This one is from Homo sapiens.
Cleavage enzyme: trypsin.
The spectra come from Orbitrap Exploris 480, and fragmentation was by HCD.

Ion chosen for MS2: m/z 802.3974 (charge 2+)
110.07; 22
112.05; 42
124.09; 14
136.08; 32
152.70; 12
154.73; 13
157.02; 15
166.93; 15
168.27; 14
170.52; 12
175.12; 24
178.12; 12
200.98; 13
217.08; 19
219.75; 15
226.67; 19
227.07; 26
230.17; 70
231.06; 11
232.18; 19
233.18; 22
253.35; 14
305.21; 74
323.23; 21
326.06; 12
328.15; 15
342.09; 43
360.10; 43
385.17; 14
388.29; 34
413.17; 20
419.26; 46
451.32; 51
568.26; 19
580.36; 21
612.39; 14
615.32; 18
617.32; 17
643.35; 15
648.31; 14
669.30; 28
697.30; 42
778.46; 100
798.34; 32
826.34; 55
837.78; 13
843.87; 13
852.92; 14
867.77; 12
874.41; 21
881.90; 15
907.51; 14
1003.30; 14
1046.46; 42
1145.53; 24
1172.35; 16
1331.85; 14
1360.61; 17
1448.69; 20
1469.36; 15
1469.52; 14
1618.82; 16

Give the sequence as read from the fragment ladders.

Converting the precursor at m/z 802.3974 (2+) to neutral mass gives 1602.780 Da.

Beginning at water plus a proton (19.018), read the y ions from the C-terminus:
y1 451.32: +432.30 = K(+304.21)
y2 580.36: +129.04 = E
y4 778.46: +198.10 = a gap that could be P + T
y5 907.51: +129.05 = E
The gap from the last y ion to the whole peptide (MH+) is 696.28, which corresponds to a stretch that the mass alone does not identify

We read the b series from the N-terminus, starting from a proton (1.007):
b1 419.26: +418.25 = N with the terminal +304.21
b2 568.26: +149.00 = C(+45.99)
b3 697.30: +129.04 = E
b4 826.34: +129.04 = E

The steps fix (+304.21)-NC(+45.99)EE[gap 198.10]EK(+304.21), where a mass stands for residues that they leave open.

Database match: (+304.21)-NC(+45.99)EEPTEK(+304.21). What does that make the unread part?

PT accounts for the 198.10 gap (calc. 198.100).
The peptide's calculated mass is 1602.788 Da.

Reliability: 99%
Peak assignments: 305.21 is tag ion | 328.15 is int. EPT | 419.26 is b1 | 451.32 is y1 | 568.26 is b2 | 580.36 is y2 | 669.30 is a3 | 697.30 is b3 | 778.46 is y4 | 798.34 is a4 | 826.34 is b4 | 907.51 is y5